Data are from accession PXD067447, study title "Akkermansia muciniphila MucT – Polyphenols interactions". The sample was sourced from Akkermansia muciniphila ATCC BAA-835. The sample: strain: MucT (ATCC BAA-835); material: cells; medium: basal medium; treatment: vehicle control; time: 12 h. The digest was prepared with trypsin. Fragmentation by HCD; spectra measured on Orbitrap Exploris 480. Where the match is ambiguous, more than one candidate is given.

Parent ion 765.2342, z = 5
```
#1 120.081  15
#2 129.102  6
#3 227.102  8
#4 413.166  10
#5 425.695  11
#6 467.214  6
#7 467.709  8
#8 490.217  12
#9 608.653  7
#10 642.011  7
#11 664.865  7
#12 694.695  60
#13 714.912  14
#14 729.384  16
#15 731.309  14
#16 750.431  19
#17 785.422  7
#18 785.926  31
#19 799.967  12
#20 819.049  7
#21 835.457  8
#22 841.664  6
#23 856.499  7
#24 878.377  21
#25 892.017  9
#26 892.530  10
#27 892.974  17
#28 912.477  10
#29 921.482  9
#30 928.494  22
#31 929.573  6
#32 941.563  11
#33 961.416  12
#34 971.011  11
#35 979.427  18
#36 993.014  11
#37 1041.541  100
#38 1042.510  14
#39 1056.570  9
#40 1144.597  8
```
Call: EIFREWDKVAVPVGQSVVALVAGNTQVALGTVVGKGK (90%)
Modified residues: none; Monoisotopic mass: 3821.1203 Da; Mass error: +3.7 ppm; Cleavages seen: 9 of 36; Protein: PDZ/DHR/GLGF domain protein (Amuc_0175, B2ULX5); Precursor neutral mass: 3821.135 Da
Interpreted peaks: 929.57 (y10) | 714.91 (y15^2) | 750.43 (y16^2) | 799.97 (y17^2) | 856.50 (y18^2) | 892.02 (y19^2) | 941.56 (y20^2) | 785.42 (b13^2) | 921.48 (b16^2) | 971.01 (b17^2) | 129.10 (y1-H2O) | 912.48 (b16-H2O^2) | 120.08 (F immonium)